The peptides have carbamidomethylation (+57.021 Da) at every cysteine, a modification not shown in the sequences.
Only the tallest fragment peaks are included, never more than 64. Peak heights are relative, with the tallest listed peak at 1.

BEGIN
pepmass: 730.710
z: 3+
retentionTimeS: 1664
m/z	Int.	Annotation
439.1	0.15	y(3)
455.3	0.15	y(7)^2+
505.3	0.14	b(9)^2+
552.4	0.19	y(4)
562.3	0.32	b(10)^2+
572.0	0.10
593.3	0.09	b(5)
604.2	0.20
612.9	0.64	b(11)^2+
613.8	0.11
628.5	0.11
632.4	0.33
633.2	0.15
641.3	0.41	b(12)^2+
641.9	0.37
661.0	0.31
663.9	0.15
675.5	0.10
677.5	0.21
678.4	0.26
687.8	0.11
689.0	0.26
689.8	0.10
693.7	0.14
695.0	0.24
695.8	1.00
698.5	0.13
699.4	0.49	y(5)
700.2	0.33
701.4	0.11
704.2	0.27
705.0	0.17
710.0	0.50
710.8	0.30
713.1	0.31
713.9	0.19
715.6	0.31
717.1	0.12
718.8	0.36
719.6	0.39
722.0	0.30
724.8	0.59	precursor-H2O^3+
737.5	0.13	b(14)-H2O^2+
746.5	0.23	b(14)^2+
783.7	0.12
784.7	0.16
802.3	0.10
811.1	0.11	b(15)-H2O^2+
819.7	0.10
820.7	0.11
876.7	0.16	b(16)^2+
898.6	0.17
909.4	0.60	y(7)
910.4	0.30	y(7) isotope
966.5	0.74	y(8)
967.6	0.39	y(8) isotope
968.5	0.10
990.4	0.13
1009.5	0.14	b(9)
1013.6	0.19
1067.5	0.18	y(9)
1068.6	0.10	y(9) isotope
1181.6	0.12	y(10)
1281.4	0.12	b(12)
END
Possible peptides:
- IKHVDACNANTGPIFLTYR (high)
Mods: only the fixed ones; Chemical formula: C97H152N28O28S; Theoretical neutral mass: 2189.1052 Da; Explained intensity: 41%; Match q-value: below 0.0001

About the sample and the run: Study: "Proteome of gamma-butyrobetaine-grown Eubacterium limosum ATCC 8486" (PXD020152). The biological source of the sample is Eubacterium limosum. Experimental condition: strain: ATCC 8486; genome: CP019962.1; material: cells; treatment: gamma-butyrobetaine as growth substrate; dose: 50 mM; medium: defined anaerobic low salt medium. Protease for the digest: trypsin. Spectrometer: Orbitrap Fusion. Fragments were measured at unit resolution, so match them within 0.5 m/z.